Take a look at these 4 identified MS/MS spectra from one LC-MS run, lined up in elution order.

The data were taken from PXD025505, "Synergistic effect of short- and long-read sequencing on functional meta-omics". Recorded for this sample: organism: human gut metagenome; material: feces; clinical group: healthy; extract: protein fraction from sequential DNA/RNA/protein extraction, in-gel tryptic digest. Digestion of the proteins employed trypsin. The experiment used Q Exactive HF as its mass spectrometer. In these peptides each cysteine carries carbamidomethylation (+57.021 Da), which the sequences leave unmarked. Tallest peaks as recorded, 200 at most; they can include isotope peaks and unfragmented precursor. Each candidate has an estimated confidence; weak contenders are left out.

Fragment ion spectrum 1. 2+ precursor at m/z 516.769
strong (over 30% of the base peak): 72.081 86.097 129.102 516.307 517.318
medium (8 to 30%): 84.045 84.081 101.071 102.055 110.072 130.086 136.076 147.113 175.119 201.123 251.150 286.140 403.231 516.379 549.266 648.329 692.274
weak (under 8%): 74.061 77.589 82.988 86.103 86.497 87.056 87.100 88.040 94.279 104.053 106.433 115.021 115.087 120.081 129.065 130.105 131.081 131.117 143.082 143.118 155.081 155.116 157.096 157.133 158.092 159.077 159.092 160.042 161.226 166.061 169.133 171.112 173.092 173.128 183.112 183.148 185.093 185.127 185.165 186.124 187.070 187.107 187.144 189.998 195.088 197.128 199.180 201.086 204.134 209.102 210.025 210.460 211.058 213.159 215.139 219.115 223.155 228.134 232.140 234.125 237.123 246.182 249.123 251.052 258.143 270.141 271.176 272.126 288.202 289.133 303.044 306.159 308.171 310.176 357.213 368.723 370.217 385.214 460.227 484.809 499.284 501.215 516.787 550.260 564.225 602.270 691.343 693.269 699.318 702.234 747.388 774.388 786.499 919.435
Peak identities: 72.08 is Imm-V | 74.06 is Imm-T | 84.05 is Imm-E-H2O | 86.10 is Imm-L/I | 88.04 is Imm-D | 102.06 is Imm-E | 143.12 is a2 | 158.09 is y1-NH3 | 171.11 is b2 | 175.12 is y1 | 232.14 is y2 | 258.14 is a3 | 272.13 is internal-GDV | 286.14 is b3 | 357.21 is a4 | 385.21 is b4 | 460.23 is y9++ | 549.27 is y5 | 648.33 is y6 | 747.39 is y7 | 919.44 is y9
Sequence: IGDVVSTEGR [confident, 99%]

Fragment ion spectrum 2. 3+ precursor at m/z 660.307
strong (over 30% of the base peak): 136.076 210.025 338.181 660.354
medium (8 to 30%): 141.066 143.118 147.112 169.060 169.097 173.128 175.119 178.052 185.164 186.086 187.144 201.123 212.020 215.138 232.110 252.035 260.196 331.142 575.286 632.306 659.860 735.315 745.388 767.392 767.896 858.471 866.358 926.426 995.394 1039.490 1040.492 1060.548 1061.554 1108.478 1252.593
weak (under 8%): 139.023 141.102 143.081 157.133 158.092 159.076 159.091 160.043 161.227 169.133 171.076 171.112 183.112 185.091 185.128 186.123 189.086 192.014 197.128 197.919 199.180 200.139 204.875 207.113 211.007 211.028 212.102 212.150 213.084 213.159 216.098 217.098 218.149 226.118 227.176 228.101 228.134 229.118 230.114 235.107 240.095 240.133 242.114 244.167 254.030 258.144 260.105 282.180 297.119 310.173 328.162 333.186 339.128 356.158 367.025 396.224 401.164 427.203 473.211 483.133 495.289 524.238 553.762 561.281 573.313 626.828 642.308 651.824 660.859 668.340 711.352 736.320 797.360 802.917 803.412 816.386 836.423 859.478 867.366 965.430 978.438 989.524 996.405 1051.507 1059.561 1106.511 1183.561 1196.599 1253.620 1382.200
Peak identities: 143.08 is b2 | 158.09 is y1-NH3 | 175.12 is y1 | 240.10 is b3-NH3 | 328.16 is b4 | 333.19 is y3 | 524.24 is b7-NH3 | 575.29 is y5 | 735.32 is y6 | 736.32 is y6 13C | 866.36 is y7 | 867.37 is y7 13C | 995.39 is y8 | 996.41 is y8 13C | 1108.48 is y9
Sequence: AANAGGVATSALEMCQNSAR [probable, 90%]

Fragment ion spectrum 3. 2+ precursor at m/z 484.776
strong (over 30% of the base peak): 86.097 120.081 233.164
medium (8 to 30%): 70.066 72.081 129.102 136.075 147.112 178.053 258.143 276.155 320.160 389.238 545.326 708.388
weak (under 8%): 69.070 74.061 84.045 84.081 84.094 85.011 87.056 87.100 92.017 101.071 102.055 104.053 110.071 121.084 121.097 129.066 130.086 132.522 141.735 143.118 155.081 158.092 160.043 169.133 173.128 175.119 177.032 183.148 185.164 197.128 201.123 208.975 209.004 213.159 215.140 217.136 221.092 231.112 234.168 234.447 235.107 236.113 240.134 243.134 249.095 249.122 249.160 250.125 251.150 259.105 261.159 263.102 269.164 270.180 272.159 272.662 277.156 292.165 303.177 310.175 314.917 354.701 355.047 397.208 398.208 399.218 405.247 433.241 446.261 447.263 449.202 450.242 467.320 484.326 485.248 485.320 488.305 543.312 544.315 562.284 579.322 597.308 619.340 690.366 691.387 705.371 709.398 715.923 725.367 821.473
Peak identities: 72.08 is Imm-V | 84.05 is Imm-E-H2O | 84.08 is Imm-K-NH3 | 86.10 is Imm-L/I | 87.10 is Imm-L/I 13C | 102.06 is Imm-E | 120.08 is Imm-F | 121.08 is Imm-F 13C | 129.10 is y1-H2O | 130.09 is y1-NH3 | 136.08 is Imm-Y | 147.11 is y1 | 185.16 is internal-VL-CO | 213.16 is internal-VL | 215.14 is internal-LE-CO | 221.09 is internal-YG | 233.16 is a2 | 234.17 is a2 13C | 243.13 is internal-LE | 249.16 is internal-IY-CO | 258.14 is y2-H2O | 261.16 is b2 | 270.18 is internal-GVL | 276.16 is y2 | 277.16 is internal-IY | 320.16 is internal-YGV | 354.70 is y6++ | 389.24 is y3 | 433.24 is internal-IYGV | 488.31 is y4 | 545.33 is y5 | 708.39 is y6 | 709.40 is y6 13C | 821.47 is y7
Sequence: FIYGVLEK [confident, 99%]

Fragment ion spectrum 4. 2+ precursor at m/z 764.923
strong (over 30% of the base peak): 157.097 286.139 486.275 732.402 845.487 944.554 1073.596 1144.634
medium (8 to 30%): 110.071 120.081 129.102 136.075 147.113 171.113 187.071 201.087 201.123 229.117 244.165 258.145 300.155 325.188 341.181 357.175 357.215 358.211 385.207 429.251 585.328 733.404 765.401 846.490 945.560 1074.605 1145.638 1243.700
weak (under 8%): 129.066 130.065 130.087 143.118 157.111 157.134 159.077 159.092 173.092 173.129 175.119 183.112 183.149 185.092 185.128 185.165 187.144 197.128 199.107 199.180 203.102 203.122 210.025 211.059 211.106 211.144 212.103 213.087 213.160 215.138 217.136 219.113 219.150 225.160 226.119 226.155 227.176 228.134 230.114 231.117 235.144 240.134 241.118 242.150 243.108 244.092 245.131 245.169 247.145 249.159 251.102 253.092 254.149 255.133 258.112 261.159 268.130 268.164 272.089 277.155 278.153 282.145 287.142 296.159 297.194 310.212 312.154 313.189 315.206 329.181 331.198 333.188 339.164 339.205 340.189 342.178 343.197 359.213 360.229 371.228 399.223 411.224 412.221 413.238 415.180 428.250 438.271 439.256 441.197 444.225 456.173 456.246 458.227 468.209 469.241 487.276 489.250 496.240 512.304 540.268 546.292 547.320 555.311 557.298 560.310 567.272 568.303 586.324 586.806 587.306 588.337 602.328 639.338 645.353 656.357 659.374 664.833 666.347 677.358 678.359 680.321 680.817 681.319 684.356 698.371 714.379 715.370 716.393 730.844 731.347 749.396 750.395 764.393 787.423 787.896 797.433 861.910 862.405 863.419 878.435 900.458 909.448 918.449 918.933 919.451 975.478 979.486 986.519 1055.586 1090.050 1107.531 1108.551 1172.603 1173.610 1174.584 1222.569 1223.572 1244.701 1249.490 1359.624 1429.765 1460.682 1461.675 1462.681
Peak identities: 120.08 is Imm-F | 129.07 is internal-GA | 129.10 is a2 | 130.09 is y1-NH3 | 143.12 is internal-VA-CO | 147.11 is y1 | 157.10 is b2 | 159.08 is internal-GE-CO | 171.11 is internal-VA | 173.09 is internal-AE-CO | 185.17 is internal-VI-CO | 187.07 is internal-GE | 201.09 is internal-AE | 201.12 is internal-EV-CO | 211.11 is internal-EV-H2O | 212.10 is internal-NP | 213.16 is internal-VI | 219.15 is internal-FV-CO | 226.16 is y2-H2O | 228.13 is internal-VGA | 229.12 is internal-EV | 243.11 is internal-GAN | 244.17 is y2 | 245.17 is y2 13C | 247.15 is internal-FV | 258.15 is a3 | 261.16 is internal-IF | 268.13 is b3-H2O | 282.15 is internal-EVA-H2O | 286.14 is b3 | 287.14 is b3 13C | 300.16 is internal-EVA | 341.18 is y3-NH3 | 342.18 is internal-VGAN | 357.18 is internal-GEVA | 357.22 is a4 | 358.21 is y3 | 359.21 is y3 13C | 360.23 is internal-VIF | 385.21 is b4 | 399.22 is internal-VAEV | 412.22 is y4-NH3 | 413.24 is internal-AEVI | 428.25 is a5 | 456.25 is b5 | 469.24 is y5-NH3 | 567.27 is b6-H2O | 568.30 is y6-NH3 | 656.36 is a7 | 666.35 is b7-H2O | 678.36 is y13-NH3++ | 684.36 is b7 | 715.37 is y7-NH3 | 732.40 is y7 | 733.40 is y7 13C | 797.43 is b8 | 845.49 is y8 | 846.49 is y8 13C | 944.55 is y9 | 945.56 is y9 13C | 1055.59 is y10-H2O | 1073.60 is y10 | 1074.61 is y10 13C | 1144.63 is y11 | 1145.64 is y11 13C | 1243.70 is y12 | 1244.70 is y12 13C | 1429.77 is y14
Sequence: VGEVAEVIFVGANPK [confident, 99%]